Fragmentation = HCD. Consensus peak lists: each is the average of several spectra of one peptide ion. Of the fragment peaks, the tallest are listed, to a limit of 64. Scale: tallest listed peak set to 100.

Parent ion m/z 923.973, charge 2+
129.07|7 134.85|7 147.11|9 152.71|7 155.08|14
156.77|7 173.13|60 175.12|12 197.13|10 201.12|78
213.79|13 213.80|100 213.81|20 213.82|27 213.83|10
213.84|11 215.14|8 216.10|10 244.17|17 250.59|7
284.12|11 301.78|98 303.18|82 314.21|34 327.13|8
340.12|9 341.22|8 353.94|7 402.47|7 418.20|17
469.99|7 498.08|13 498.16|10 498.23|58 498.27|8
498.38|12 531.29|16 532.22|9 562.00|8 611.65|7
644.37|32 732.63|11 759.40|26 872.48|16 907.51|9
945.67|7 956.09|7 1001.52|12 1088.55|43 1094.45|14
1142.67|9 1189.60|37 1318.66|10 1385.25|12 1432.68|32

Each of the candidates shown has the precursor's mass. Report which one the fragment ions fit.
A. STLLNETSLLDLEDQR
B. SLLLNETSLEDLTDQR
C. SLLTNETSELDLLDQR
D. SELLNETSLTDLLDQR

The answer is C. How many b and y ions does each candidate match? 9 for A, 5 for B, 14 for C and 7 for D.

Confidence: secure
Peak labels: 173.13 = a2 | 175.12 = y1 | 197.13 = internal LT-H2O | 201.12 = b2 | 215.14 = internal LT | 216.10 = internal TN | 303.18 = y2 | 314.21 = b3 | 418.20 = y3 | 531.29 = y4 | 644.37 = y5 | 759.40 = b7 | 872.48 = y7 | 1001.52 = y8 | 1088.55 = b10 | 1189.60 = y10 | 1318.66 = y11 | 1432.68 = y12